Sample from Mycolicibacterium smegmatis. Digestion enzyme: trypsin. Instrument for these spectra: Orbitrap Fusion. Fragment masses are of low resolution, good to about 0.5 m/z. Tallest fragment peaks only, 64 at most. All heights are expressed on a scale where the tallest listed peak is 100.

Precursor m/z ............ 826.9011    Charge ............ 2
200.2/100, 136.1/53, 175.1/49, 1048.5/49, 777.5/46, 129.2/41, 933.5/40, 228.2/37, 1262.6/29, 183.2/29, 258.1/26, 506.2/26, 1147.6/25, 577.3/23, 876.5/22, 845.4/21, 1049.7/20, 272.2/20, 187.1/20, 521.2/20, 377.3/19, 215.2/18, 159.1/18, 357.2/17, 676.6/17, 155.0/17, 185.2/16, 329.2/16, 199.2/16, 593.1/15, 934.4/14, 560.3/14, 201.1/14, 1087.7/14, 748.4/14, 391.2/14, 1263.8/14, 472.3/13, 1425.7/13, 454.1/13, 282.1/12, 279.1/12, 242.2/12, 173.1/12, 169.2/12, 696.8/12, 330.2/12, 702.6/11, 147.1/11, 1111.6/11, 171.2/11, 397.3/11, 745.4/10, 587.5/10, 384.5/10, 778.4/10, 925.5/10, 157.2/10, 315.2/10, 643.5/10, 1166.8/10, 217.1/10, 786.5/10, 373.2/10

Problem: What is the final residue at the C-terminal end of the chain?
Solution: That is arginine (R).

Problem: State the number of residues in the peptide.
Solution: 15 residues long.

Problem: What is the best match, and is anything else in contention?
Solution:
- NLYDVDGVTVAEAMR | very strong

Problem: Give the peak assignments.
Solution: 136.1: imm. Y, 157.2: y1-H2O, 175.1: y1, 200.2: a2, 228.2: b2, 373.2: b3-H2O, 377.3: y3, 391.2: b3, 506.2: y4 or b4, 560.3: y5-NH3, 577.3: y5, 777.5: y7, 778.4: y7 M+1, 876.5: y8, 933.5: y9, 934.4: y9 M+1, 1048.5: y10, 1049.7: y10 M+1, 1147.6: y11 or b11, 1262.6: y12, 1263.8: y12 M+1, 1425.7: y13

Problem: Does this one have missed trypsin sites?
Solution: None were missed.

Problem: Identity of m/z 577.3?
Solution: The peak at m/z 577.3 is the ion y5, which here means the last 5 residues (AEAMR), charge 1+.

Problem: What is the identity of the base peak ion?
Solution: The ion a2 accounts for m/z 200.2: the first 2 residues (NL), charge 1+, minus CO.